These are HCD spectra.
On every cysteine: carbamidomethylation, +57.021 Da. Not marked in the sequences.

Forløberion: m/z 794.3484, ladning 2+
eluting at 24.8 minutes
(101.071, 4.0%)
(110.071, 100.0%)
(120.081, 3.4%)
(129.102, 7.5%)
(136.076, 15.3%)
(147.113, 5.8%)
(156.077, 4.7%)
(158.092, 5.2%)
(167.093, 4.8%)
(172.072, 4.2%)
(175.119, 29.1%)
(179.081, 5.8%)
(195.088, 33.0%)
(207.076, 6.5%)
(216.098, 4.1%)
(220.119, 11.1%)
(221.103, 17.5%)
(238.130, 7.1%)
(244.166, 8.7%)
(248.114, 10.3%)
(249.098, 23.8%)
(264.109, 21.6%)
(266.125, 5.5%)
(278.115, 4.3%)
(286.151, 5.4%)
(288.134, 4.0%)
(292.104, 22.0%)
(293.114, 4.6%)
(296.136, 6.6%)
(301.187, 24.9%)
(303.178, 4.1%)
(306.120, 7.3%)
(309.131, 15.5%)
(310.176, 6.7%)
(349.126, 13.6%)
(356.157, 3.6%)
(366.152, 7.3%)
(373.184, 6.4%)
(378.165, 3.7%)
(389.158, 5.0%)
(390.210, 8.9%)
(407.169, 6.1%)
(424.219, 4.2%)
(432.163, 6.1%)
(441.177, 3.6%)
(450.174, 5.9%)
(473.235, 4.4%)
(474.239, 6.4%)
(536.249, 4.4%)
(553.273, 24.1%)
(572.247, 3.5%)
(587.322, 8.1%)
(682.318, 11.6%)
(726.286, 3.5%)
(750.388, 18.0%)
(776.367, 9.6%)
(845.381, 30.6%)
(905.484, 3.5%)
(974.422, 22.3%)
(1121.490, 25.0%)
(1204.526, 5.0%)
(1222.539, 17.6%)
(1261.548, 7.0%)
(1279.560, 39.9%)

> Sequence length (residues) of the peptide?
12 residues long.

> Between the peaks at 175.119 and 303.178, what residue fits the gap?
The residue matching the gap of 128.059 is glutamine (Q), residue mass 128.059.

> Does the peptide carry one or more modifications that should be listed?
Yes. Present: carbamylation on the N-terminus.

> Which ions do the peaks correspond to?
y1 +R 175.119, y2 +Q 303.178, y3 +S 390.210, y4 +Y 553.273, y5 +E 682.318, y6 +Y 845.381, y7 +E 974.422, y8 +F 1121.490, y9 +T 1222.539, y10 +G 1279.560, b1 +(carb)-Q 172.072, b2 +H 309.131, b3 +G 366.152, y1-NH3 158.092, y2-NH3 286.151, y3-NH3 373.184, y4-NH3 536.249, y9-H2O 1204.526, y10-H2O 1261.548, b2-NH3 292.104, b3-NH3 349.126, b4-NH3 450.174, b6-NH3 726.286, int HG-CO 167.093, int HG 195.088, int SQ 216.098, int EY 293.114, int HGT 296.136, int TFE 378.165, imm. Q 101.071, imm. H 110.071, imm. F 120.081, imm. Y 136.076

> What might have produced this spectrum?
(carb)-QHGTFEYEYSQR
Probability correct: 99%
Other candidates: none

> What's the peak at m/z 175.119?
Ion: y1. m/z: 175.119. Corresponds to the last residue (R), charge 1+.

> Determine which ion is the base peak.
Ion imm. H is the peak at m/z 110.071: the immonium ion of histidine.

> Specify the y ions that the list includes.
y1, y2, y3, y4, y5, y6, y7, y8, y9 and y10.